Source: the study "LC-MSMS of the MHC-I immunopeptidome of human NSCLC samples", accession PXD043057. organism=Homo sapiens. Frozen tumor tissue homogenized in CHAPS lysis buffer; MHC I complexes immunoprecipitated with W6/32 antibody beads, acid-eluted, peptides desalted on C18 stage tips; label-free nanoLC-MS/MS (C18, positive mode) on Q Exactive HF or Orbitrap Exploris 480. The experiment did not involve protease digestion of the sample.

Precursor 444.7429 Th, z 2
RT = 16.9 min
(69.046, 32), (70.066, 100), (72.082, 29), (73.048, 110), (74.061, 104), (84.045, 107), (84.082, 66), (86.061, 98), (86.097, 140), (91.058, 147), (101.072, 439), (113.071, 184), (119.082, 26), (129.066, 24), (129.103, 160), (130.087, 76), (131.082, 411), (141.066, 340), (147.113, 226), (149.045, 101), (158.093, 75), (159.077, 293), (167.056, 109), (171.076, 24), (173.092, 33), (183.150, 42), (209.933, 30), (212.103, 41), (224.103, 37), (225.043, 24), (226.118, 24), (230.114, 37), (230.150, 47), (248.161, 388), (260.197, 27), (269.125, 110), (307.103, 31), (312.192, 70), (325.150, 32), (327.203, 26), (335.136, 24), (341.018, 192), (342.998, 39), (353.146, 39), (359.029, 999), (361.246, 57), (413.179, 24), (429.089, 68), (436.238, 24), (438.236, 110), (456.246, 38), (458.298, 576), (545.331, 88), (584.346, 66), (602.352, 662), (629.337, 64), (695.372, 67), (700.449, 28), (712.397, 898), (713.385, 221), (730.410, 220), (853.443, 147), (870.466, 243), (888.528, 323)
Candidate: GTQGSPITK
How sure: very high, 99%
PTMs: none
Monoisotopic mass: 887.4712 Da
Mass error: +0.0 ppm
Matched intensity: 62%
Backbone bonds with an ion: 7 of 8
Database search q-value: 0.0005
Source protein: Rho guanine nucleotide exchange factor 17 (ARHGEF17, Q96PE2)
Position in protein: 1815-1823
Protein's organism: Homo sapiens
Precursor neutral mass: 887.471 Da
Fragment annotation: y1 147.113, y2 248.161, y3 361.246, y4 458.298, y5 545.331, y6 602.352, y7 730.410, b2 159.077, y1-18 129.103, y1-17 130.087, y2-18 230.150, y6-18 584.346, y7-18 712.397, y7-17 713.385, b2-18 141.066, b3-18 269.125, b5-18 413.179, a2 131.082, internal TQ-18 212.103, internal TQ 230.114, internal PIT 312.192, P immonium 70.066, T immonium 74.061, Q-17 immonium 84.045, K-17 immonium 84.082, L/I immonium 86.097, Q immonium 101.072